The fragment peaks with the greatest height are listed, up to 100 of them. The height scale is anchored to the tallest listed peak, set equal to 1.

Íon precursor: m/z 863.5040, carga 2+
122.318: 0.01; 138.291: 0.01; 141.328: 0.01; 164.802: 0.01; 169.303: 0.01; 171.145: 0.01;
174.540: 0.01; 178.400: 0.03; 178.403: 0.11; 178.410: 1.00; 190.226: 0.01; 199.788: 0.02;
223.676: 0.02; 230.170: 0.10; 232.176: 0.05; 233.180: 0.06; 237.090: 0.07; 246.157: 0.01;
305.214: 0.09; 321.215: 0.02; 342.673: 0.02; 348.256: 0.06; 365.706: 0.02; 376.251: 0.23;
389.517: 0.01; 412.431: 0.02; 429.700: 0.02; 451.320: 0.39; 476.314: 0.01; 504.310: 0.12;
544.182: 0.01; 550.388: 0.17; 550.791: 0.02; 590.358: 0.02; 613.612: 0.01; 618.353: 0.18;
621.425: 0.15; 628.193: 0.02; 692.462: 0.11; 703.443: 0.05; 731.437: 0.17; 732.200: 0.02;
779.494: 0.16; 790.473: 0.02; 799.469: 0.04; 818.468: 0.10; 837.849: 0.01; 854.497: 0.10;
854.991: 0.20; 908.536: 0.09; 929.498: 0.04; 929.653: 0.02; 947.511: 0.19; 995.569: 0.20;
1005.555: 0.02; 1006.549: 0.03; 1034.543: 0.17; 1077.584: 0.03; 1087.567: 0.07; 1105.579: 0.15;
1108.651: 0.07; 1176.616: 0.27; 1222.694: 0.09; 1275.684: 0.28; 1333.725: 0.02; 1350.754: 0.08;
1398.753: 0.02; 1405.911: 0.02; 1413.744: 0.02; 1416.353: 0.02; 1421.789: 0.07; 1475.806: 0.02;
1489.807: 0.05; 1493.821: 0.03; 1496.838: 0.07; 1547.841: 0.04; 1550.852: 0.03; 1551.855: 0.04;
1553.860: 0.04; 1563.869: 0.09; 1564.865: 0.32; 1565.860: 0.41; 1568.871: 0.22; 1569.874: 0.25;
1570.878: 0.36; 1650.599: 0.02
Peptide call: (tmtpro)-AQNLSESAAVK(tmtpro) [near certain]
Theoretical neutral mass: 1724.9918 Da; Matched intensity: 51%; Bonds covered: 10 of 10; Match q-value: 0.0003; Protein's organism: Homo sapiens; Order not fixed by the main ion series: none
Ions assigned: 305.214 [cleaved tag], 348.256 [a1], 376.251 [b1], 451.320 [y1], 476.314 [a2], 504.310 [b2], 550.388 [y2], 590.358 [a3], 618.353 [b3], 621.425 [y3], 692.462 [y4], 703.443 [a4], 731.437 [b4], 779.494 [y5], 790.473 [a5], 818.468 [b5], 854.497 [precursor-H2O(2+)], 854.991 [precursor-NH3(2+)], 908.536 [y6], 929.498 [b6-H2O], 947.511 [b6], 995.569 [y7], 1006.549 [a7], 1034.543 [b7], 1077.584 [a8], 1087.567 [b8-H2O], 1105.579 [b8], 1108.651 [y8], 1176.616 [b9], 1222.694 [y9], 1275.684 [b10], 1333.725 [y10-NH3], 1350.754 [y10]

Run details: Organism: Homo sapiens. Sample details: strain: HCT116; material: cell lysate; extract: soluble fraction after 48-58 °C heat gradient; multiplexed treatments: water control, O-acetyl-ADP-ribose, ADP-ribose, nicotinamide, NAD, AMP (1 mM each). Enzyme: trypsin. Mass spectrometer Orbitrap Fusion Lumos, fragmentation HCD.